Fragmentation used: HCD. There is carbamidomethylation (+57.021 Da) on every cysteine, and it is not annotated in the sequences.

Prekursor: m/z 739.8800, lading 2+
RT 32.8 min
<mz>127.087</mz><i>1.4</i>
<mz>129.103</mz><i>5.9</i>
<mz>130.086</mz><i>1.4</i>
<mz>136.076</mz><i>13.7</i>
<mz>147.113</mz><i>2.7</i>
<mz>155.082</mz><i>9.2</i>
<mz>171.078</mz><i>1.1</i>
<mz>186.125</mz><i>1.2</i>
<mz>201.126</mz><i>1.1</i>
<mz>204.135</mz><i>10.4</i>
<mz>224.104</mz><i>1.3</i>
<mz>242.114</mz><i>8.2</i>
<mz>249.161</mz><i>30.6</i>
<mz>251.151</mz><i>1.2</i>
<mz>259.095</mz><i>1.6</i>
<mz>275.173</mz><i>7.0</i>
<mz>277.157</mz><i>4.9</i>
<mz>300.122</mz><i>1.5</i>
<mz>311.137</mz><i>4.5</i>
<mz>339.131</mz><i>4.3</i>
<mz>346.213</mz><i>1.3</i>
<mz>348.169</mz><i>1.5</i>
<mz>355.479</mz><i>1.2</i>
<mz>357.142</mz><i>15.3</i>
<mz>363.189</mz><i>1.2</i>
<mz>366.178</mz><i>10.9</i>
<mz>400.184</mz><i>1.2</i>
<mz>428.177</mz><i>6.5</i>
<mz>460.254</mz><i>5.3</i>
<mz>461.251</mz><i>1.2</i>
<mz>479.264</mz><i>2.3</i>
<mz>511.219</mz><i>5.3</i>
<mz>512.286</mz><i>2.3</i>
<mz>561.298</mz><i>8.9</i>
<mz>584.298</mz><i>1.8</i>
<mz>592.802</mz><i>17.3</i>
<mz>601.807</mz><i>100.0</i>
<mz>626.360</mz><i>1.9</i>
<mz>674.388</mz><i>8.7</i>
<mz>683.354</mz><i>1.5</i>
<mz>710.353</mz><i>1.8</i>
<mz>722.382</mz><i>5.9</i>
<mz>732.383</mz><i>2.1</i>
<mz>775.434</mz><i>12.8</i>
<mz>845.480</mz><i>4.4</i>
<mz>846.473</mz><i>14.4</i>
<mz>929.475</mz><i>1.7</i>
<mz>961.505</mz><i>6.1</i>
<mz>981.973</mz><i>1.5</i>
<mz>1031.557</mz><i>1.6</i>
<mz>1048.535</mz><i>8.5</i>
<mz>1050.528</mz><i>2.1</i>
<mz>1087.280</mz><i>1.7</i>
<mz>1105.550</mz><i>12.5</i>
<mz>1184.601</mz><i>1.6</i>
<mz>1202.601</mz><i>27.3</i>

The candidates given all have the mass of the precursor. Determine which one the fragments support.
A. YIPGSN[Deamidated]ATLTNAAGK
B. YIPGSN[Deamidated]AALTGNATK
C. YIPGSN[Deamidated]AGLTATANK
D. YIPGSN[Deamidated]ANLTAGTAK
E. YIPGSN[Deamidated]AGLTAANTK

Candidate A: YIPGSN[Deamidated]ATLTNAAGK.

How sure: secure, 99%
Annotation: y13^2 at 601.807; a2 at 249.161; y13 at 1202.601; y13-H2O^2 at 592.802; PGSN[Deamidated] internal at 357.142; y9 at 846.473; imm(Y) at 136.076; y8 at 775.434; y12 at 1105.550; y2 at 204.135; PG internal at 155.082; y6 at 561.298; y7 at 674.388; y11 at 1048.535; PGS internal at 242.114; y3 at 275.173; PGSN[Deamidated]A internal at 428.177; y10 at 961.505; y1-H2O at 129.103; y5 at 460.254; b2 at 277.157; y1 at 147.113; y13-H2O at 1184.601; y1-NH3 at 130.086; PG-CO internal at 127.087; PGS-H2O internal at 224.104; y4 at 346.213; y2-H2O at 186.125